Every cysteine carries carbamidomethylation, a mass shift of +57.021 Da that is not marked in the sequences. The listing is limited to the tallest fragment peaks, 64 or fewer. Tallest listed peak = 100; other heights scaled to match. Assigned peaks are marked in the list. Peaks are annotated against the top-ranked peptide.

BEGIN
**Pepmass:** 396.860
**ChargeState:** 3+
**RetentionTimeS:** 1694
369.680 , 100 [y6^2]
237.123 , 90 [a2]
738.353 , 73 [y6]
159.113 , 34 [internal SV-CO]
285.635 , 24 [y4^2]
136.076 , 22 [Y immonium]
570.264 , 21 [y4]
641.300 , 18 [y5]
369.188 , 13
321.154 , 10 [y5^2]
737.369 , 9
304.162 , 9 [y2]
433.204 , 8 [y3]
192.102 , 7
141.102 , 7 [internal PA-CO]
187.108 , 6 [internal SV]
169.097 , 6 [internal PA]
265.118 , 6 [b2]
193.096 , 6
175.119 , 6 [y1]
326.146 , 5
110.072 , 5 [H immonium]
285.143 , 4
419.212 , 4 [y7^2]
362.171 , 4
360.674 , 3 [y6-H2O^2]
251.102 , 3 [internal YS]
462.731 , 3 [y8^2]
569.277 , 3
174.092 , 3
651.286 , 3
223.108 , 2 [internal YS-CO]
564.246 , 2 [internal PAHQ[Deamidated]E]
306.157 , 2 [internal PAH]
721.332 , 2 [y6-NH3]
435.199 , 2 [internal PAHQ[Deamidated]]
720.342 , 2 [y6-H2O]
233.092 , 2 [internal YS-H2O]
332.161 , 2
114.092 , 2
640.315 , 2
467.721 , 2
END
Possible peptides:
1. TYSVPAHQ[Deamidated]ER - confident, 99%
PTMs: deamidation on Q8; Species: Homo sapiens; Measured neutral mass: 1187.558 Da; Residues the ladder does not order: T1-Y2

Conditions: The sample material stems from Homo sapiens. Protease used: trypsin. Precursors were fragmented using HCD.